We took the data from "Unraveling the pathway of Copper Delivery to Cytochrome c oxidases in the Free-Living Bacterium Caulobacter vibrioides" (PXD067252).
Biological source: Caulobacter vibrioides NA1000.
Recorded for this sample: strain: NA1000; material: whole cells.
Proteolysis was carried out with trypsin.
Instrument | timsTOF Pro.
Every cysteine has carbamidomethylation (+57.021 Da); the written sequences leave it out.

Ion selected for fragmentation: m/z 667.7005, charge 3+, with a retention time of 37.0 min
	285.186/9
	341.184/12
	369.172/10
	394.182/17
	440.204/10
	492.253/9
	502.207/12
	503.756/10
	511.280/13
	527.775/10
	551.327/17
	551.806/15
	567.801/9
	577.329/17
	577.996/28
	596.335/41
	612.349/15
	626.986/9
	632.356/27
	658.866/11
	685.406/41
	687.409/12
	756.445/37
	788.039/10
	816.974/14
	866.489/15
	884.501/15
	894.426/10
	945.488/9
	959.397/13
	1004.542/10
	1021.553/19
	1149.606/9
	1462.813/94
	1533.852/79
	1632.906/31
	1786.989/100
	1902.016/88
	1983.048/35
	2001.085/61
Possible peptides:
1. VDGPVASLIQHQAPQITAR (99%)
Theoretical neutral mass: 2000.0803 Da | Precursor error: -0.3 ppm | Bond coverage: 11 of 18 | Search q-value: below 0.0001 | Protein match: Conserved hypothetical cytosolic protein (CCNA_00380, A0A0H3C5R2)
Fragment assignments: a4+ = 341.18 | b4+ = 369.17 | int(QHQ) = 394.18 | y9++ = 511.28 | y16+++ = 577.33 | y17+++ = 596.34 | y6+ = 685.41 | y7+ = 756.45 | y15++ = 816.97 | y8-H2O+ = 866.49 | y8+ = 884.50 | y9-NH3+ = 1004.54 | y9+ = 1021.55 | y10+ = 1149.61 | y13+ = 1462.81 | y14+ = 1533.85 | y15+ = 1632.91 | y17+ = 1786.99 | y18+ = 1902.02 | prec+ = 2001.09